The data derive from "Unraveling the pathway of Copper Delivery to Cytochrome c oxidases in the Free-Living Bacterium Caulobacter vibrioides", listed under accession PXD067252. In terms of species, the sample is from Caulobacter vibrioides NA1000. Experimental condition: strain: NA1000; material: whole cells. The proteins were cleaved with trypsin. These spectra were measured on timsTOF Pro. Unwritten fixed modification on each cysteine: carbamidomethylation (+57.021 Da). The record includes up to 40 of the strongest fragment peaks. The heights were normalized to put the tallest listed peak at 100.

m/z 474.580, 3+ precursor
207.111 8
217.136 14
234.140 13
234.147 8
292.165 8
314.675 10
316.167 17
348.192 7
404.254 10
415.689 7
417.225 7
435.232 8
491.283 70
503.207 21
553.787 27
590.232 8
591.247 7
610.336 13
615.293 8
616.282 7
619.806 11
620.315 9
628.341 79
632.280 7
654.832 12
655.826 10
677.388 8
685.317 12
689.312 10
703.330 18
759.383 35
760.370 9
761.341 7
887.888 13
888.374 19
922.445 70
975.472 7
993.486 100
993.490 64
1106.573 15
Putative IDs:
1) IAMIAYMHSLGSK - 99%
Modified residues: none
Calculated mass: 1420.7207 Da
Intensity explained: 63%
Cleavages seen: 9 of 12
Neutral mass: 1420.718 Da
Peak annotations:
* 234.147 = y2
* 314.675 = y6++
* 316.167 = b3
* 348.192 = internal IAY
* 404.254 = y4
* 491.283 = y5
* 503.207 = internal AYMH
* 553.787 = y10++
* 610.336 = y6-H2O
* 628.341 = y6
* 654.832 = y12++
* 759.383 = y7
* 922.445 = y8
* 975.472 = y9-H2O
* 993.486 = y9
* 1106.573 = y10